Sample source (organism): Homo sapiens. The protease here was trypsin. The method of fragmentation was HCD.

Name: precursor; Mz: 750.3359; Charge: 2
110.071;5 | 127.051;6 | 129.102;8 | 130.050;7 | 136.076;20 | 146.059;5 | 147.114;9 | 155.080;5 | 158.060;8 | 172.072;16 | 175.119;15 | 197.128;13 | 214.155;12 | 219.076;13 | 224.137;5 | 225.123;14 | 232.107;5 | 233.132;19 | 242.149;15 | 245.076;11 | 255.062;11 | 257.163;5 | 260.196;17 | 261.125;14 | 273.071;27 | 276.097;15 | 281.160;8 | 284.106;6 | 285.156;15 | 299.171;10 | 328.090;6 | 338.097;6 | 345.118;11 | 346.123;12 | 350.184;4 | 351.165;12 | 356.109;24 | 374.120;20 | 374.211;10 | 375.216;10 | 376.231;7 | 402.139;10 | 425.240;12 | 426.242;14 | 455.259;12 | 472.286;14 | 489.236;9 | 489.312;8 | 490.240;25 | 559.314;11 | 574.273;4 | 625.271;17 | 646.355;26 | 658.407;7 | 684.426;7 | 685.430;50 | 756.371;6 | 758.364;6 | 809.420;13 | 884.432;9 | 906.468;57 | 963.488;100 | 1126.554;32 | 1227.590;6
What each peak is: 175.119 y1 | 472.286 y4 | 559.314 y5 | 646.355 y6 | 809.420 y7 | 906.468 y8 | 963.488 y9 | 1126.554 y10 | 1227.590 y11 | 273.071 b2 | 374.120 b3 | 455.259 y4-NH3 | 255.062 b2-H2O | 356.109 b3-H2O | 130.050 a1 | 245.076 a2 | 346.123 a3 | 155.080 internal GP | 261.125 internal PY | 136.076 imm. Y
Candidates: {"(+42.01)-DDTYGPYSSPSLR": "99%"}
Modified residues: acetylation on the N-terminus | Molecular formula: C65H94N16O25 | Theoretical neutral mass: 1498.6576 Da | Precursor error: -0.2 ppm | Matched intensity: 48% | Cleavages seen: 9 of 12 | Source protein: Scavenger receptor cysteine-rich domain-containing protein DMBT1 (DMBT1, Q9UGM3) | Residues: 2326-2338 | Organism: Homo sapiens | Neutral mass: 1498.657 Da | Order taken from the database: D1-D2, P10-L12